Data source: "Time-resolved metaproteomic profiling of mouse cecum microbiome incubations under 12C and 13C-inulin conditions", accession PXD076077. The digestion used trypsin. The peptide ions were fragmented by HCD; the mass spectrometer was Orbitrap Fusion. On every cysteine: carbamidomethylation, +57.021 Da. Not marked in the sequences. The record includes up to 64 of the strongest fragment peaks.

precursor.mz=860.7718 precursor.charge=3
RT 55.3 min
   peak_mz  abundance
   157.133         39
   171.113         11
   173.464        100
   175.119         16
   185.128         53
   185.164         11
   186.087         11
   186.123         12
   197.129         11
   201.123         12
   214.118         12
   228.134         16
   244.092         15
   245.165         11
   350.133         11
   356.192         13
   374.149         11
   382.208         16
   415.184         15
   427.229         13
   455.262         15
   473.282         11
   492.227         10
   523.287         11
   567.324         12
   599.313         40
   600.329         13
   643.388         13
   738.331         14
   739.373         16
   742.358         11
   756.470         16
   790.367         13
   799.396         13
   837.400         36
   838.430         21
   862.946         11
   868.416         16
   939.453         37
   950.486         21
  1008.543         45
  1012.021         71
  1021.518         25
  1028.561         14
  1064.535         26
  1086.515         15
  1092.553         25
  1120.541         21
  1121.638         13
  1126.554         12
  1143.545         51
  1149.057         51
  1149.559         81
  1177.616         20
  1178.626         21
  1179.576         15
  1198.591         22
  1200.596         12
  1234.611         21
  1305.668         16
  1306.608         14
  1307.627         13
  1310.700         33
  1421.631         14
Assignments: 175.12 y1; 473.28 y4; 643.39 y6; 756.47 y7; 1310.70 y12; 1012.02 y18(2+); 1120.54 y20(2+); 1149.06 y21(2+); 1198.59 y22(2+); 799.40 y22(3+); 185.13 b2; 157.13 a2; 214.12 int(VGG); 228.13 int(AVG); 374.15 int(NCV); 1149.56 y21(2+)+i
Peptide call: IAVGGCPNNCVKPDLNDLGIIGQR, 0.90
Calculated mass: 2579.2948 Da | Matched intensity: 34% | Bond coverage: 9 of 23 | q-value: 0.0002
Probable co-eluting peptide: ADIDYGFAEAATTYGR (2+, m/z 860.89): 415.18 b4; 739.37 y7; 868.42 y8; 939.45 y9; 1086.52 y10; 1143.55 y11; 1306.61 y12; 1421.63 y13